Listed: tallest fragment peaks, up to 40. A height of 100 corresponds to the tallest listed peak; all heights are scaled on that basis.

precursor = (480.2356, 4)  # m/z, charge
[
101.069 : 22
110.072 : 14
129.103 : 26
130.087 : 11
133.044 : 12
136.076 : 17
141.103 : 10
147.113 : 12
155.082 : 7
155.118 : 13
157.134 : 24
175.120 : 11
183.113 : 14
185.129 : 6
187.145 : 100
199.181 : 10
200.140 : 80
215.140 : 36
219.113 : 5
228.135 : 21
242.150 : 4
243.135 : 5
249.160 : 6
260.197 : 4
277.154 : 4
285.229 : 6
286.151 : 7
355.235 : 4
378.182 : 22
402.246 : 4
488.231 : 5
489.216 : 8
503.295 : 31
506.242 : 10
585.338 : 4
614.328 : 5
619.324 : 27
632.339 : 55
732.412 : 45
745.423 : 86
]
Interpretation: ALQAC(cam)NGDAHEAEKYLK (60%)
Observed mass: 1916.913 Da
Annotated peaks: 147.113 [y1]; 260.197 [y2]; 185.129 [b2]; 129.103 [y1-H2O]; 130.087 [y1-NH3]; 157.134 [a2]; 110.072 [H immonium]; 133.044 [C(cam) immonium]; 136.076 [Y immonium]
Further peaks fit a co-eluting peptide: NIILQC(cam)AK (2+), giving 228.135 [b2]; 378.182 [y3]; 506.242 [y4]; 619.324 [y5]; 732.412 [y6]

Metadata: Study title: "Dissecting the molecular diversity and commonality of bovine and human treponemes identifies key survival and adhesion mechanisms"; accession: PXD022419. Conditions of this sample: material: cell pellet. Digestion enzyme: trypsin. Tandem mass spectra were obtained on Q Exactive.